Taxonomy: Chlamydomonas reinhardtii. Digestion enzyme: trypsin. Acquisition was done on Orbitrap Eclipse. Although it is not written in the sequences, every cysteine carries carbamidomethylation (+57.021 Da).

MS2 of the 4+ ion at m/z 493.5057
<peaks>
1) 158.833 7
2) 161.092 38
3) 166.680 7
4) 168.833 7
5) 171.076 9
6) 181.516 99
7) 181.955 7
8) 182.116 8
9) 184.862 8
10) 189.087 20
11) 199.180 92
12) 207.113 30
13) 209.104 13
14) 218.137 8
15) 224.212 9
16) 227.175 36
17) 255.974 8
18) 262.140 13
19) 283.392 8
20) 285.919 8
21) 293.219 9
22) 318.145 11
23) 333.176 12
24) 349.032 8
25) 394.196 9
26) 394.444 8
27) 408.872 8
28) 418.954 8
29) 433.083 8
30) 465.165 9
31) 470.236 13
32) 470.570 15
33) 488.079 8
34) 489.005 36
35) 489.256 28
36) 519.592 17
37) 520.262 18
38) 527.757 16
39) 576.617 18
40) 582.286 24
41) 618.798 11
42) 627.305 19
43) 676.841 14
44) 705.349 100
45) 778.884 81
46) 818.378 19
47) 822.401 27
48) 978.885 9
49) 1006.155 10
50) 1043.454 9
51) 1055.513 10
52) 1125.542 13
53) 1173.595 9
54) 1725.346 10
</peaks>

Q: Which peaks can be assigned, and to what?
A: 262.140 = y2, 333.176 = y3, 470.236 = y4, 818.378 = y7, 527.757 = y9(2+), 1125.542 = y10, 627.305 = y11(2+), 676.841 = y12(2+), 705.349 = y13(2+), 470.570 = y13(3+), 778.884 = y14(2+), 519.592 = y14(3+), 822.401 = y15(2+), 582.286 = y16(3+), 227.175 = b2, 618.798 = y11-NH3(2+), 199.180 = a2, 489.005 = p-H2O(4+), 489.256 = p-NH3(4+), 161.092 = internal-TS-CO, 171.076 = internal-TS-H2O, 189.087 = internal-TS, 209.104 = internal-AH

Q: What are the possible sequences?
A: LLTSFGVQAHVNSFHADK
P(correct): 99%
Other candidates: none in contention

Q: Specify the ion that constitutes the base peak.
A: At m/z 705.349: y13(2+), corresponding to the last 13 residues (GVQAHVNSFHADK), charge 2+.

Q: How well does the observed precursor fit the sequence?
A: The expected m/z is 493.5075, making the error -3.7 ppm.

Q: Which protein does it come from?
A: UspA domain-containing protein (CHLRE_10g466800v5, A0A2K3DCA8), residues 311 to 328.

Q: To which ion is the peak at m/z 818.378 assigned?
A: m/z 818.378 is due to y7, that is, the last 7 residues (NSFHADK), charge 1+.